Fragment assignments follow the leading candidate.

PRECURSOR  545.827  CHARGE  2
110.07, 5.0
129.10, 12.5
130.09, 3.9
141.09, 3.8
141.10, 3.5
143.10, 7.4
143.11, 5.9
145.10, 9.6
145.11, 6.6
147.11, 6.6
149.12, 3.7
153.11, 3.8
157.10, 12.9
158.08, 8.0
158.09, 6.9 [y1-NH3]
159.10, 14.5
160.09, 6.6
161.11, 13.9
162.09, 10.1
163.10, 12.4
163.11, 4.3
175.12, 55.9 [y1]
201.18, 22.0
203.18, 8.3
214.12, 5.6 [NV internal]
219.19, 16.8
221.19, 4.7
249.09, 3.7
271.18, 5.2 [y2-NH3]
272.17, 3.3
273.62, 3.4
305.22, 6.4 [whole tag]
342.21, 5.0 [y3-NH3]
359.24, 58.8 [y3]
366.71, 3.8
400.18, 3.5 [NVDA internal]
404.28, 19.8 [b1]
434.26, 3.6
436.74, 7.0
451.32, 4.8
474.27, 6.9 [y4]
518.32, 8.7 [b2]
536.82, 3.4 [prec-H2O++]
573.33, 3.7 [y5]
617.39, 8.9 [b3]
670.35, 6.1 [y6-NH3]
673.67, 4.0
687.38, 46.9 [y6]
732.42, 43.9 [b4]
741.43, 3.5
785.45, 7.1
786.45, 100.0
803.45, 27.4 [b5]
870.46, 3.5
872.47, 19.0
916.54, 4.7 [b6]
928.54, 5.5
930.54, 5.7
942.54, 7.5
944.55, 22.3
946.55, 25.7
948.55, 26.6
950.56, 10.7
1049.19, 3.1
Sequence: [iTRAQ8plex]-VNVDAIR (prob. 0.99)
Chemical formula: C40[13C]7H83N14[15N]O14
Calculated monoisotopic mass: 1089.6449 Da
Explained intensity: 41%
Backbone bonds with an ion: 6 of 6
Stretches of unproven order: none

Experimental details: Derived from Phaeodactylum tricornutum. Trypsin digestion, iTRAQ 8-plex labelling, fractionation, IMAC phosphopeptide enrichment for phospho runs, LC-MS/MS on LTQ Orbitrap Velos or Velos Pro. Recorded for this sample: material: cells; fraction: fraction 4. Instrument for these spectra: LTQ Orbitrap Velos.